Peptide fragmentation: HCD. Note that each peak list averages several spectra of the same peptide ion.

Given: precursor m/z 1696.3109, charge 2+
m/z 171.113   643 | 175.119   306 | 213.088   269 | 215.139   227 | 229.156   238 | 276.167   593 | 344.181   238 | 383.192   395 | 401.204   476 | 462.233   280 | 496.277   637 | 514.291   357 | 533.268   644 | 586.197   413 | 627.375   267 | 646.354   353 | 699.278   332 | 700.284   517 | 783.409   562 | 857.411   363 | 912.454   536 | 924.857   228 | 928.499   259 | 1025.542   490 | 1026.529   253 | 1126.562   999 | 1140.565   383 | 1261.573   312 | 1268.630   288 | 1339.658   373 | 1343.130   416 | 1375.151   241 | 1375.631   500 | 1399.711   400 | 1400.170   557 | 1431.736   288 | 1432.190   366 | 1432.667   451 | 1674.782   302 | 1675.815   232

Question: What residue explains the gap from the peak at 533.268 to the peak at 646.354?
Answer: Taking the difference yields 113.086, in agreement with leucine or isoleucine (L/I), residue mass 113.084.

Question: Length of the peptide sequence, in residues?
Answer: The peptide is 30 residues long.

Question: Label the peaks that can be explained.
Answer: {"y5": 533.268, "b2": 171.113, "b5-H2O": 496.277, "y2": 276.167, "y7": 783.409, "y8": 912.454, "y9": 1025.542, "b4": 401.204, "b4-H2O": 383.192, "y10": 1140.565, "y12": 1339.658, "b5": 514.291, "y6": 646.354, "y1": 175.119, "y11": 1268.630, "y4": 462.233, "b6": 627.375, "y9 isotope": 1026.529, "internal ETL": 344.181, "internal TL": 215.139}

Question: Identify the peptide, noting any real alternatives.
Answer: AVETLILDEADRM(+15.99)LDM(+15.99)GFAQDIEHIAGETR, 0.99

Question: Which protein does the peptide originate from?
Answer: ATP-dependent RNA helicase SrmB (srmB, P21507), residues 150 to 179.